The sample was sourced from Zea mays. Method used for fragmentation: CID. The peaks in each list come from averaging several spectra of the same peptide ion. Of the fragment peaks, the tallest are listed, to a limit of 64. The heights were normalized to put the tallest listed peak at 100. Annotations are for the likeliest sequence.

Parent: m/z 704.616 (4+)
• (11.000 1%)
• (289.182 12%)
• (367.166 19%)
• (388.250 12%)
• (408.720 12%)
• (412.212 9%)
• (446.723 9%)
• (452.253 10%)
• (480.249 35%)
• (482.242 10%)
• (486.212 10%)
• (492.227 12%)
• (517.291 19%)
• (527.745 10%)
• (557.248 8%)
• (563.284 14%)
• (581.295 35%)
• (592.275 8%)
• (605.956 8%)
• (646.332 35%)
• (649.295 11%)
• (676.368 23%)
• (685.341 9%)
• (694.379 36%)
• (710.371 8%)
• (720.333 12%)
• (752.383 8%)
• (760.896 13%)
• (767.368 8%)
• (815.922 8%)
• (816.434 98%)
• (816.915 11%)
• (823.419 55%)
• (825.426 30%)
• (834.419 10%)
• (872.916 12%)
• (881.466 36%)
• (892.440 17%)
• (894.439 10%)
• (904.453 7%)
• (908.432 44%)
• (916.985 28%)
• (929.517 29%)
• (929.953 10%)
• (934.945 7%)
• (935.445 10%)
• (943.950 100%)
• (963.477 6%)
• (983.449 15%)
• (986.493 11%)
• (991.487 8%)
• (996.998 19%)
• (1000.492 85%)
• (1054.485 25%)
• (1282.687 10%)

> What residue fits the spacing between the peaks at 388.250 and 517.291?
They sit 129.041 apart, and that matches glutamate (E) (residue mass 129.043).

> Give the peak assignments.
289.182 y3+ +AAK; 388.250 y4+ +V; 517.291 y5+ +E; 646.332 y6+ +E; 816.434 y8+ +IG; 408.720 y8++; 929.517 y9+ +L; 1282.687 y13+; 710.371 y14++ +H; 760.896 y15++ +T; 881.466 y17++ +LQ; 916.985 y18++ +A; 996.998 y19++ +C(+57.02); 367.166 b4+; 480.249 b5+ +I; 581.295 b6+ +T; 694.379 b7+ +L; 823.419 b8+ +E; 412.212 b8++; 983.449 b9+ +C(+57.02); 492.227 b9++; 1054.485 b10+ +A; 527.745 b10++; 767.368 b14++; 872.916 b16++ +PN; 908.432 b17++ +A; 605.956 b17+++; 943.950 b18++ +A; 1000.492 b19++ +L; 685.341 y7-H2O+; 752.383 y15-NH3++; 563.284 b6-H2O+; 676.368 b7-H2O+; 934.945 b18-H2O++; 935.445 b18-NH3++; 991.487 b19-H2O++; 452.253 a5+

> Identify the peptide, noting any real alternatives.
{"AASHITLEC(+57.02)ALQTHPNAALIGEEVAAK": "99%"}

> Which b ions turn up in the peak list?
b4, b5, b6, b7, b8, b9, b10, b14, b16, b17, b18 and b19.

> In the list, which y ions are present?
y3, y4, y5, y6, y8, y9, y13, y14, y15, y17, y18 and y19.

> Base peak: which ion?
That's b18++ at m/z 943.950, in other words the first 18 residues (AASHITLECALQTHPNAA), charge 2+.

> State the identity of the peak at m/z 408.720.
m/z 408.720 represents y8++, namely the last 8 residues (IGEEVAAK), charge 2+.